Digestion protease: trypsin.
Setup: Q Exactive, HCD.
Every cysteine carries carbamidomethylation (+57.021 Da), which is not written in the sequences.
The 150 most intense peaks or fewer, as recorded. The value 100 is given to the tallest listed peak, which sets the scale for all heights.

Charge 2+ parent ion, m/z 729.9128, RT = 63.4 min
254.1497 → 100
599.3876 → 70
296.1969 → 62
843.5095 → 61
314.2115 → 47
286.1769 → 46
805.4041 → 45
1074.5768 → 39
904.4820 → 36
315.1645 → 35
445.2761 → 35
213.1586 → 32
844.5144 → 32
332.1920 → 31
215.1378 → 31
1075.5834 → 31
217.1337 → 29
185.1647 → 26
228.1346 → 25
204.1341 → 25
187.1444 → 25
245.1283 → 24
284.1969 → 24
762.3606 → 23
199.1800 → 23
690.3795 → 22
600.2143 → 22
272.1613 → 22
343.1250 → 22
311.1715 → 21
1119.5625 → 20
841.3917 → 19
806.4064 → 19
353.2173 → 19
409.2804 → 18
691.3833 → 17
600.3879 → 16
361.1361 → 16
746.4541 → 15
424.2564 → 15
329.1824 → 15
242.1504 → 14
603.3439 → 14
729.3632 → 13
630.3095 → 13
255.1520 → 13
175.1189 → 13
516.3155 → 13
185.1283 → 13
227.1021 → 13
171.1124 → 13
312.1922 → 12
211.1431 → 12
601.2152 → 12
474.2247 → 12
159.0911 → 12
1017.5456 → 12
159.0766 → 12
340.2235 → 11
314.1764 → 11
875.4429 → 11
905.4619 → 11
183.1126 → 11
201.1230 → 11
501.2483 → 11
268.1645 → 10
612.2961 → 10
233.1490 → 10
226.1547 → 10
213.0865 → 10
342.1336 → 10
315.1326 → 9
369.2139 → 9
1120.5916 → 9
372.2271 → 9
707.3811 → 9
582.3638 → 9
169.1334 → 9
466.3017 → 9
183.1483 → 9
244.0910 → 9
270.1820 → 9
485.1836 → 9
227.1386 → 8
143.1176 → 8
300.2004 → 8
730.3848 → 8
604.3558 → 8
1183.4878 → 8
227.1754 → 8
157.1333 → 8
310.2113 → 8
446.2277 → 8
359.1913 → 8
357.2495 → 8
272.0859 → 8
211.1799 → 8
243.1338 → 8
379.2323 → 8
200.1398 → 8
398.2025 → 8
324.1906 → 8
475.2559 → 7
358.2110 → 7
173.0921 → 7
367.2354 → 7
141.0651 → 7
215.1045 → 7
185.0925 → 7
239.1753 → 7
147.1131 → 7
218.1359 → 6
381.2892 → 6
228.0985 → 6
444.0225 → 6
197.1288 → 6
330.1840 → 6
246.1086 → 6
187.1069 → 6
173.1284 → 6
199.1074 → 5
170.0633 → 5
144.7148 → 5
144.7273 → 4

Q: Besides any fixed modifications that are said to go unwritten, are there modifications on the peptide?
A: No reportable modification.

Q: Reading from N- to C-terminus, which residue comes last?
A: K, that is, lysine.

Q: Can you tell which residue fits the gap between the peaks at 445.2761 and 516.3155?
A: For a gap of 71.0394, the match is alanine (A), with residue mass 71.0371.

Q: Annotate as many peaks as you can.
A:
147.1131	y1 +K
204.1341	y2 +G
332.1920	y3 +Q
445.2761	y4 +L
516.3155	y5 +A
603.3439	y6 +S
690.3795	y7 +S
805.4041	y8 +D
904.4820	y9 +V
1017.5456	y10 +L
1074.5768	y11 +G
159.0766	b2 +AS
272.1613	b3 +L
187.1069	y2-NH3
315.1645	y3-NH3
141.0651	b2-H2O
254.1497	b3-H2O
367.2354	b4-H2O
424.2564	b5-H2O
228.0985	int SSA-H2O
246.1086	int SSA
270.1820	int GLV
284.1969	int LIG
359.1913	int SSAL
361.1361	int DSSA
255.1520	b3-H2O isotope
691.3833	y7 isotope
806.4064	y8 isotope
1075.5834	y11 isotope

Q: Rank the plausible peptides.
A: ASLIGLVDSSALQGK - 99%

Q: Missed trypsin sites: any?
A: No missed cleavages.